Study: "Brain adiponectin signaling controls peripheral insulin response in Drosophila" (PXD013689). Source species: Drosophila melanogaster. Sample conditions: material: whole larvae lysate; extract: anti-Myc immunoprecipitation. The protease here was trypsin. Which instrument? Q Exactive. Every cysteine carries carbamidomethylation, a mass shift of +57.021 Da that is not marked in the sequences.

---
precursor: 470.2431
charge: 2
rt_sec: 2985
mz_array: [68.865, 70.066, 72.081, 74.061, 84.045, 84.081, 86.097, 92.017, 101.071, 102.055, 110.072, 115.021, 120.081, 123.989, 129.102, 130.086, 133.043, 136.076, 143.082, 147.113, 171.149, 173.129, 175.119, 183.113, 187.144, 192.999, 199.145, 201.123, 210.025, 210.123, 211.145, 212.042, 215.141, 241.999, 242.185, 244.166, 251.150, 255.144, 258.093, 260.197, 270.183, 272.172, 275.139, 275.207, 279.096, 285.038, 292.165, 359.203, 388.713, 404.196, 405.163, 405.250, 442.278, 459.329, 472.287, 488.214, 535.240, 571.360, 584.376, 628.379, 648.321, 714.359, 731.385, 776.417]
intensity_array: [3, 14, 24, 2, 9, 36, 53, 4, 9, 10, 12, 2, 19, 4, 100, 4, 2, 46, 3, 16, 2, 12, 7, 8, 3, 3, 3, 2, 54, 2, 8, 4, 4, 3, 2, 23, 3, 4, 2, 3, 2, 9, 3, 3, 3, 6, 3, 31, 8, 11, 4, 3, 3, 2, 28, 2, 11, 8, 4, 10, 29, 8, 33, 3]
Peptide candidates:
* YKIMCPK, probability 0.99
PTMs: only the fixed ones | Elemental formula: C42H70N10O10S2 | Intensity explained: 49% | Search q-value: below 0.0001 | Residues whose order the peaks leave open: none
Peaks accounted for:
70.066,Imm-P
84.081,Imm-K-NH3
86.097,Imm-L/I
129.102,y1-H2O
130.086,y1-NH3
133.043,Imm-C(cam)
136.076,Imm-Y
147.113,y1
244.166,y2
275.139,b2-NH3
292.165,b2
388.713,y6++
404.196,y3
405.163,internal IMC
405.250,b3
535.240,y4
648.321,y5
776.417,y6